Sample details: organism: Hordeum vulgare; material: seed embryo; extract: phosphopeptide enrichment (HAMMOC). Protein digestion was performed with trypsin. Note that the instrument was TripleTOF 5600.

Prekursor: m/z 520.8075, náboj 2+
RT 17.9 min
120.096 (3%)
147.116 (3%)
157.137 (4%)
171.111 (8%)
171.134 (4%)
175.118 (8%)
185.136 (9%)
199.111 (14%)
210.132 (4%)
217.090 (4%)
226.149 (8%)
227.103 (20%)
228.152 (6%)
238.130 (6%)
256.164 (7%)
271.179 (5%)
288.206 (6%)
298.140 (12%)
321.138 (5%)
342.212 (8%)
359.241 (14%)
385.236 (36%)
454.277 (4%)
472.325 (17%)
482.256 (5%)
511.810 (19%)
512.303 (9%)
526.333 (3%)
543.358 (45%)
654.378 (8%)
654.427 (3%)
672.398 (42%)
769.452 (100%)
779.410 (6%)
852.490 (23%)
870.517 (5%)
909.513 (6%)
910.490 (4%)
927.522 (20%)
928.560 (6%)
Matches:
#1 IGTPEALALR (prob. 0.99)
Mods: none
Calculated monoisotopic mass: 1039.6026 Da
Backbone bonds with an ion: 9 of 9
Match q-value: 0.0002
Peak annotations:
120.096 (3%) "unassigned"
147.116 (3%) "unassigned"
157.137 (4%) "unassigned"
171.111 (8%) "b2"
171.134 (4%) "unassigned"
175.118 (8%) "y1"
185.136 (9%) "unassigned"
199.111 (14%) "unassigned"
210.132 (4%) "unassigned"
217.090 (4%) "unassigned"
226.149 (8%) "unassigned"
227.103 (20%) "PE internal"
228.152 (6%) "unassigned"
238.130 (6%) "unassigned"
256.164 (7%) "ALA internal"
271.179 (5%) "y2-NH3"
288.206 (6%) "y2"
298.140 (12%) "PEA internal"
321.138 (5%) "unassigned"
342.212 (8%) "y3-NH3"
359.241 (14%) "y3"
385.236 (36%) "y7++"
454.277 (4%) "unassigned"
472.325 (17%) "y4"
482.256 (5%) "PEALA internal"
511.810 (19%) "parent-H2O++"
512.303 (9%) "parent-NH3++"
526.333 (3%) "y5-NH3"
543.358 (45%) "y5"
654.378 (8%) "unassigned"
654.427 (3%) "unassigned"
672.398 (42%) "y6"
769.452 (100%) "y7"
779.410 (6%) "unassigned"
852.490 (23%) "y8-H2O"
870.517 (5%) "y8"
909.513 (6%) "y9-H2O"
910.490 (4%) "y9-NH3"
927.522 (20%) "y9"
928.560 (6%) "unassigned"